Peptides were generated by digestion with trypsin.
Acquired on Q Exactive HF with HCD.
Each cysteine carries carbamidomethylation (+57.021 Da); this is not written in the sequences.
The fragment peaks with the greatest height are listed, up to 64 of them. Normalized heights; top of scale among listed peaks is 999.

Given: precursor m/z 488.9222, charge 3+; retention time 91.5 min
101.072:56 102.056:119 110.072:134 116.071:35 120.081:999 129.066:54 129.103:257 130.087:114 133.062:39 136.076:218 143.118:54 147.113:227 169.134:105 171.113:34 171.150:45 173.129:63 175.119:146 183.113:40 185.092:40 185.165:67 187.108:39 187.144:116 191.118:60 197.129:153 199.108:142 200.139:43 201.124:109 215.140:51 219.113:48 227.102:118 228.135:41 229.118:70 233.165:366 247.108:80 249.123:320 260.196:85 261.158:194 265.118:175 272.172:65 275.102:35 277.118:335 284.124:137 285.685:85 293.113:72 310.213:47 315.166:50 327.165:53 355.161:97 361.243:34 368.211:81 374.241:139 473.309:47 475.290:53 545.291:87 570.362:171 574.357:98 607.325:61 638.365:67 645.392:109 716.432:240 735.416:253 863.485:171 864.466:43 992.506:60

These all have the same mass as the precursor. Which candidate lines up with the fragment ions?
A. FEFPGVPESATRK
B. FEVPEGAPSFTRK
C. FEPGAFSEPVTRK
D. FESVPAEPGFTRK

B, i.e. FEVPEGAPSFTRK.

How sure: 0.99
Fragment annotation: 102.056 = imm. E, 120.081 = imm. F, 129.103 = y1-H2O, 130.087 = y1-NH3, 147.113 = y1, 249.123 = a2, 277.118 = b2, 284.124 = int PEG, 355.161 = int PEGA, 368.211 = y6 2+, 545.291 = y10 2+, 638.365 = y5, 735.416 = y6, 863.485 = y8, 992.506 = y9